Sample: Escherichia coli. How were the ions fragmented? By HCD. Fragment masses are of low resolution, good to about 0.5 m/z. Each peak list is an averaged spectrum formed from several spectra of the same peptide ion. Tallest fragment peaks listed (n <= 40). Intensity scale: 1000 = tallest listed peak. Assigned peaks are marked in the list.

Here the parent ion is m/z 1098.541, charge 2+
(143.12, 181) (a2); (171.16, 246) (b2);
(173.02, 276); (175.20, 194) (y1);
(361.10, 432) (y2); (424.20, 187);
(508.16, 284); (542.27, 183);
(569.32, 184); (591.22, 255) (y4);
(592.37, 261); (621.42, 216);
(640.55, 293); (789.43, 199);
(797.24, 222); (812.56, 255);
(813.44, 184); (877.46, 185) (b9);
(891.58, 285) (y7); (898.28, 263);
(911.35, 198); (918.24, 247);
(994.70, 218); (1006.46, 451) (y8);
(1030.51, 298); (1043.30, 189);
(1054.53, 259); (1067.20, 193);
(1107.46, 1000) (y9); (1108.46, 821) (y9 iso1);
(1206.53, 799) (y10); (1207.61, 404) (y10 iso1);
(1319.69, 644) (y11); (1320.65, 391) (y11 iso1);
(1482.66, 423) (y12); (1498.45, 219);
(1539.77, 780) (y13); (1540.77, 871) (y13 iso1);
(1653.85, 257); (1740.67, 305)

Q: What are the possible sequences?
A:
1. GLATNSIGYLVTDDNAMVWR	99%

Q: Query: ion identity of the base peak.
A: The signal at m/z 1107.46 is annotated y9: the last 9 residues (TDDNAMVWR), charge 1+.

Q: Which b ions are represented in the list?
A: b2 and b9.

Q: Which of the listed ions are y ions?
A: y1, y2, y4, y7, y8, y9, y10, y11, y12 and y13.

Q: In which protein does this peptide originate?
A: Iron-sulfur cluster carrier protein (mrp, P0AF08), residues 177 to 196.